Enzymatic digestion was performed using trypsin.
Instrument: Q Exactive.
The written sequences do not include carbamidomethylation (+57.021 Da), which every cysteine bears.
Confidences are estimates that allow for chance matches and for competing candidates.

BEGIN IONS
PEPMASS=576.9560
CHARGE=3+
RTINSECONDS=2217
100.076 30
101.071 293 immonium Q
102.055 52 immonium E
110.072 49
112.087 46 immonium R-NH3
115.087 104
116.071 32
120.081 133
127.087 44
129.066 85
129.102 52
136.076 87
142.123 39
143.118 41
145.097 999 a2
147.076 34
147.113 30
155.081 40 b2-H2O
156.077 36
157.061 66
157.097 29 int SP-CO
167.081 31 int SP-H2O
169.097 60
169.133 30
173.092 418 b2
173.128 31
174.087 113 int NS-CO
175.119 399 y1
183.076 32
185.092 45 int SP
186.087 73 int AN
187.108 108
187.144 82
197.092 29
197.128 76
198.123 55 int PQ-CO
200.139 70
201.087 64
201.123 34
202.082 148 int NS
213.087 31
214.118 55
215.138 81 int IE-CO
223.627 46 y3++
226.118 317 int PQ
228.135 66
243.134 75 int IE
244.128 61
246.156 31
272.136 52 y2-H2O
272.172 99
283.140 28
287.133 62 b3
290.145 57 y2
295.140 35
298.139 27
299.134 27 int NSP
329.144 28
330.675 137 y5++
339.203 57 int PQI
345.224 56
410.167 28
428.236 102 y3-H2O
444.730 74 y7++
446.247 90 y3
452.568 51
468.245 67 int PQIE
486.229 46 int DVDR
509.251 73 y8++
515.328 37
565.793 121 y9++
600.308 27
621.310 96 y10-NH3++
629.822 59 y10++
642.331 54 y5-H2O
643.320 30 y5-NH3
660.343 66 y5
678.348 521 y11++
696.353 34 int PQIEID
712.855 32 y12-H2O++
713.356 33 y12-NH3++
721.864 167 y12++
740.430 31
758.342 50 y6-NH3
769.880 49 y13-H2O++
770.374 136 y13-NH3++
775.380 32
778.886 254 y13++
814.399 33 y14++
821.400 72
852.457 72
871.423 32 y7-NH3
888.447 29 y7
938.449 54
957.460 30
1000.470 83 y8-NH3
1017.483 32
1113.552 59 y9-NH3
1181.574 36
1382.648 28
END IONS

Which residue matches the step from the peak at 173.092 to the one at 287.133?
That is a gap of 114.041, so it matches asparagine (N) (residue mass 114.043).

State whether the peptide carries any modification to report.
No reportable modification.

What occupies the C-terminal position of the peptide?
Arginine, written R.

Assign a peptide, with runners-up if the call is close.
TANSPQIEIDVDRDR
How sure: 0.99
Other candidates: none close

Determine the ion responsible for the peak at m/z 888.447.
The peak at m/z 888.447 belongs to y7, i.e. the last 7 residues (IDVDRDR), charge 1+.

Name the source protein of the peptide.
Hydrophobe/amphiphile efflux-1 HAE1 (Synpcc7942_2369, Q31KM0), residues 724 to 738 (other genes whose proteins hold it: 1).

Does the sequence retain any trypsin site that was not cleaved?
No cut occurred after R13, so the count is 1.

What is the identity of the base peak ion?
m/z 145.097: a2, the first 2 residues (TA), charge 1+, minus CO.